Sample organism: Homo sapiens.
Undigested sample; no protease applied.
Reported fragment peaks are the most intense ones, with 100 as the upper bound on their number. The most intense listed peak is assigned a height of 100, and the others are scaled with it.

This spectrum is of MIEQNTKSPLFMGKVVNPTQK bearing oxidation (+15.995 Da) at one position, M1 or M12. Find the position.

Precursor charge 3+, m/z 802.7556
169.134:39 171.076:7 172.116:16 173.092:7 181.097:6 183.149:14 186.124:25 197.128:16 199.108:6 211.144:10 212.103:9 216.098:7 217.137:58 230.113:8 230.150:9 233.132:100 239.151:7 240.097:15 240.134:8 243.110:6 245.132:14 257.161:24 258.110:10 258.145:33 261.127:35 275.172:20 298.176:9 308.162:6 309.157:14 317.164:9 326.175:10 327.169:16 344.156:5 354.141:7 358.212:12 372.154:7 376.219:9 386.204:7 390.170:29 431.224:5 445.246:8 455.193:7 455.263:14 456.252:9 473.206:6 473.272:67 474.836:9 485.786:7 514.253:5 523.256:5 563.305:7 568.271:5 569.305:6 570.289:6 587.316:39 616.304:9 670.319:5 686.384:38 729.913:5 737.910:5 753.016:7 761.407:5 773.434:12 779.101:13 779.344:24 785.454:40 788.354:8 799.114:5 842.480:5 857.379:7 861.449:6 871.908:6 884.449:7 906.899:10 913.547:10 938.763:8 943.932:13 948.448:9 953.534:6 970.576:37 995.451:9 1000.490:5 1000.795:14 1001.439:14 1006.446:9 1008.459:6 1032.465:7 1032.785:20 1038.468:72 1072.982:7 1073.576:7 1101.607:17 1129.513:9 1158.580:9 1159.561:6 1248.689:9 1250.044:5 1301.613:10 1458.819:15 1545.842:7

The modified residue is M1: M(ox)IEQNTKSPLFMGKVVNPTQK. The site that agrees with b2+ at 261.127, b3+ at 390.170 and y10+ at 1101.607 is M1 and not M12.

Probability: 0.99
Peak annotations: 181.097 [internal-PT-H2O]; 183.149 [internal-PL-CO]; 186.124 [internal-GK]; 197.128 [b2-CH4SO+]; 199.108 [internal-PT]; 211.144 [internal-PL]; 212.103 [internal-NP]; 216.098 [internal-NT]; 230.113 [internal-TQ]; 230.150 [internal-TK]; 233.132 [a2+]; 240.097 [internal-EQ-H2O]; 243.110 [internal-QN]; 257.161 [y2-H2O+]; 258.110 [internal-EQ]; 258.145 [y2-NH3+]; 261.127 [b2+]; 275.172 [y2+]; 298.176 [internal-SPL]; 309.157 [internal-PTQ-H2O]; 317.164 [internal-MGK]; 327.169 [internal-PTQ]; 344.156 [internal-QNT]; 354.141 [internal-EQN-H2O]; 358.212 [y3-H2O+]; 372.154 [internal-EQN]; 376.219 [y3+]; 390.170 [b3+]; 431.224 [internal-NTKS]; 445.246 [internal-SPLF]; 455.263 [y4-H2O+]; 456.252 [y4-NH3+]; 473.272 [y4+]; 485.786 [y9++]; 514.253 [b9-H2O++]; 523.256 [b9++]; 568.271 [b5-CH4SO+]; 569.305 [y5-H2O+]; 570.289 [y5-NH3+]; 587.316 [y5+]; 686.384 [y6+]; 729.913 [y13++]; 773.434 [y14++]; 785.454 [y7+]; 884.449 [b8-CH4SO+]; 913.547 [y8+]; 948.448 [b8+]; 953.534 [y9-NH3+]; 970.576 [y9+]; 1073.576 [y19++]; 1101.607 [y10+]; 1158.580 [b10+]; 1248.689 [y11+]; 1458.819 [y13+]; 1545.842 [y14+]